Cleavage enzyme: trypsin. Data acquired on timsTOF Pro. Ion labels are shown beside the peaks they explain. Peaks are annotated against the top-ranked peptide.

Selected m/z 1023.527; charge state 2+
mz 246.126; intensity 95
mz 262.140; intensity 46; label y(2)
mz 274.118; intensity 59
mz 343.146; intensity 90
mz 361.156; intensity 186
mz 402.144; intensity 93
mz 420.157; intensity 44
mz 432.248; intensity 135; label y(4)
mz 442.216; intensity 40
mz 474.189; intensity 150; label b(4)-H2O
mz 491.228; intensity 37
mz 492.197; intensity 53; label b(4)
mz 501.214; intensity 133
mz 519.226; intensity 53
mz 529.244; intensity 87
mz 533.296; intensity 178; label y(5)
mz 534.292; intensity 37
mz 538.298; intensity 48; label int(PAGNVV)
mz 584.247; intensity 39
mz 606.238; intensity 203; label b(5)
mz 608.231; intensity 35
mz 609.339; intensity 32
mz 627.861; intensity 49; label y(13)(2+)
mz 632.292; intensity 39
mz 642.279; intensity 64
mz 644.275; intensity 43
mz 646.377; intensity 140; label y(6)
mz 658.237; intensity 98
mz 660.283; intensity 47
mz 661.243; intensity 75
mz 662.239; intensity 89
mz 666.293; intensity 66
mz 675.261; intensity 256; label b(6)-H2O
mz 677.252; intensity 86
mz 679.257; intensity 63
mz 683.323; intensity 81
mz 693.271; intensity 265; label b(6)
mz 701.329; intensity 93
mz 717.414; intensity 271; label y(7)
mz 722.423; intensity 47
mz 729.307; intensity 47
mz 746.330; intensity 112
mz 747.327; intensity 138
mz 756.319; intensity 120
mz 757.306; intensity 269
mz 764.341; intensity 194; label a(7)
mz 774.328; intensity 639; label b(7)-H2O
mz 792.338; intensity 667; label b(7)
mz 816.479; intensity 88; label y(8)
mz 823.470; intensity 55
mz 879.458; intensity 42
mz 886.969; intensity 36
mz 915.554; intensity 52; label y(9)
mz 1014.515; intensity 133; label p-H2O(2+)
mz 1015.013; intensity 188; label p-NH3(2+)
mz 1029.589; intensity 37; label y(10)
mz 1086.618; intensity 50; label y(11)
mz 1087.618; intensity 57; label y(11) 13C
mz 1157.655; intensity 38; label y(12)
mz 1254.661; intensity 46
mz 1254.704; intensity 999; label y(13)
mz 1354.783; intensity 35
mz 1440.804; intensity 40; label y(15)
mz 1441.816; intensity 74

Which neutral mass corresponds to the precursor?
A neutral mass of 2045.039 Da follows from (m/z − 1.00728) × 2.

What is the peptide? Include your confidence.
CIQM[Oxidation]NSVPAGNVVALTGIDK
P(correct): 99%

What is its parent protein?
Tr-type G domain-containing protein (OKA104_LOCUS18310, A0A819B9A4, Adineta steineri), residues 446 to 465.